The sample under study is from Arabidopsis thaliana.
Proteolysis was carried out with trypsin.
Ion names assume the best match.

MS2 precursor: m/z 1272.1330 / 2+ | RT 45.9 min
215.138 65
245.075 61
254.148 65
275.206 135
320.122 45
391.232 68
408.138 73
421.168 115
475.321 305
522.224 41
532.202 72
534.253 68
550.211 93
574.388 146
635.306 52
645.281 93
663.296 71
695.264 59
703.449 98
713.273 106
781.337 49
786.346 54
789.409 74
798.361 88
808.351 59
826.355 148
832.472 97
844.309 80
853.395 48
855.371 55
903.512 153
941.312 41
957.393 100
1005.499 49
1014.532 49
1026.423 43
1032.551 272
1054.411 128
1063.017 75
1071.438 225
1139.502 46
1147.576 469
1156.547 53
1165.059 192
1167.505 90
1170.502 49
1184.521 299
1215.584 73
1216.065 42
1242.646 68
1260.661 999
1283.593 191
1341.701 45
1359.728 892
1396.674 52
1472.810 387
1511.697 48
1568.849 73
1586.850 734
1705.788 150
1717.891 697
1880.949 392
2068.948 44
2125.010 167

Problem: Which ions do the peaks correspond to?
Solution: 275.206 y2 +KK, 475.321 y4 +SI, 574.388 y5 +V, 832.472 y7 +EE, 903.512 y8 +A, 1032.551 y9 +E, 1147.576 y10 +D, 1260.661 y11 +L, 1359.728 y12 +V, 1472.810 y13 +L, 1586.850 y14 +N, 1717.891 y15 +M, 1880.949 y16 +Y, 1005.499 y17^2 +E, 2125.010 y18 +D, 1063.017 y18^2, 1165.059 y20^2 +GF, 1215.584 y21^2 +T, 215.138 b2 +IT, 534.253 b5 +GFD, 663.296 b6 +E, 826.355 b7 +Y, 957.393 b8 +M, 1071.438 b9 +N, 1184.521 b10 +L, 1283.593 b11 +V, 1396.674 b12 +L, 1511.697 b13 +D, 1014.532 y9-18, 1242.646 y11-18, 1568.849 y14-18, 1156.547 y20-17^2, 254.148 b3-18, 645.281 b6-18, 808.351 b7-18, 1054.411 b9-17, 1167.505 b10-17, 798.361 a7, 245.075 int. DE, 320.122 int. GFD, 408.138 int. DEY, 421.168 int. TGFD

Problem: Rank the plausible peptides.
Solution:
1. ITGFDEYMNLVLDEAEEVSIKK 99%

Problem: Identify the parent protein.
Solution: Diacylglycerol kinase (AT9943_LOCUS17115, A0A7G2F795), residues 512 to 533 (other genes whose proteins hold it: 4).

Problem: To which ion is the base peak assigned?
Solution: For m/z 1260.661, the assignment is y11: the last 11 residues (LDEAEEVSIKK), charge 1+.

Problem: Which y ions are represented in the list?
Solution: y2, y4, y5, y7, y8, y9, y10, y11, y12, y13, y14, y15, y16, y17, y18, y20 and y21.

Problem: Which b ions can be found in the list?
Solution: b2, b5, b6, b7, b8, b9, b10, b11, b12 and b13.